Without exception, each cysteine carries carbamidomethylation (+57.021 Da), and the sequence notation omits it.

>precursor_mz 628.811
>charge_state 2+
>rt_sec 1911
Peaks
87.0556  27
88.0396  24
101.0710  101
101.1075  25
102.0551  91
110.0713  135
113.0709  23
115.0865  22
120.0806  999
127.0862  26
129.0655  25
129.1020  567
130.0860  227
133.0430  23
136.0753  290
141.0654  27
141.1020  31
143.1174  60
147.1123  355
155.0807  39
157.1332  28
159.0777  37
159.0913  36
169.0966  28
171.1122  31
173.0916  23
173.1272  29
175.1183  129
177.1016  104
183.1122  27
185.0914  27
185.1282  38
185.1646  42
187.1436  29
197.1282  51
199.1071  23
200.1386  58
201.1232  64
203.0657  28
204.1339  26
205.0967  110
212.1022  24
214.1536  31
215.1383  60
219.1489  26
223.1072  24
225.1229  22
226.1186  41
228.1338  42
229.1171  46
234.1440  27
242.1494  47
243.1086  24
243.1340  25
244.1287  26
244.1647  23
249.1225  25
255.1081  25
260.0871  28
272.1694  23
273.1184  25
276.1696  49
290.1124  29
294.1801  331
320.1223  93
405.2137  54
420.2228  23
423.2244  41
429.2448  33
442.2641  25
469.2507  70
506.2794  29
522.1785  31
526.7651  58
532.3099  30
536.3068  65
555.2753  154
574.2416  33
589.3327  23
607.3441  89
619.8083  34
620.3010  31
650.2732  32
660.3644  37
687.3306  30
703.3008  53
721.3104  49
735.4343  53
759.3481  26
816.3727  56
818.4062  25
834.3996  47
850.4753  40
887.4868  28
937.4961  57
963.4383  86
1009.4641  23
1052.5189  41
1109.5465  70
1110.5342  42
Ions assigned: imm D (88.0396), imm K (101.1075), imm E (102.0551), imm F (120.0806), y1-H2O (129.1020), y1-NH3 (130.0860), y1 (147.1123), AL-CO internal (157.1332), a2 (177.1016), AL internal (185.1282), KA internal (200.1386), DS internal (203.0657), b2 (205.0967), LE-CO internal (215.1383), LE-H2O internal (225.1229), LE internal (243.1340), DK internal (244.1287), GDS internal (260.0871), y2-H2O (276.1696), y2 (294.1801), b3 (320.1223), y3-H2O (405.2137), y3 (423.2244), KALE internal (442.2641), y8^2+ (469.2507), b5 (522.1785), y9^2+ (526.7651), y4 (536.3068), y10^2+ (555.2753), y5-H2O (589.3327), y5 (607.3441), precursor-H2O^2+ (619.8083), precursor-NH3^2+ (620.3010), b6 (650.2732), b7-H2O (703.3008), b7 (721.3104), y6 (735.4343), b8 (834.3996), y7 (850.4753), y8 (937.4961), b9 (963.4383), y9 (1052.5189), y10 (1109.5465)
Interpretation: FGDSDKALEFK
Probability: 99%
Elemental formula: C57H85N13O19
Theoretical neutral mass: 1255.6085 Da
Intensity explained: 66%
Cleavages seen: 10 of 10
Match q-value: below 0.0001
Measured neutral mass: 1255.607 Da
Order taken from the database: none

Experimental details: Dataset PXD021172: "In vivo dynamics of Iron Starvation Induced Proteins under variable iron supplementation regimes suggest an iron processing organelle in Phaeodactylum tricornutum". The sample under study is from Phaeodactylum tricornutum. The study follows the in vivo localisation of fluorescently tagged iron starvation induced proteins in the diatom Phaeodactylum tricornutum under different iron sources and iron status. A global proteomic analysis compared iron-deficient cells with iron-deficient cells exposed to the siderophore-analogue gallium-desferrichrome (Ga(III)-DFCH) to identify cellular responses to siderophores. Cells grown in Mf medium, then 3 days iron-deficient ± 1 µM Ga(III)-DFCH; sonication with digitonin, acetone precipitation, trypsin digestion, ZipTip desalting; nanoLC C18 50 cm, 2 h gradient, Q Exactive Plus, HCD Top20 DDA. Sample conditions: material: cells. Digested with trypsin. Measured on Q Exactive Plus.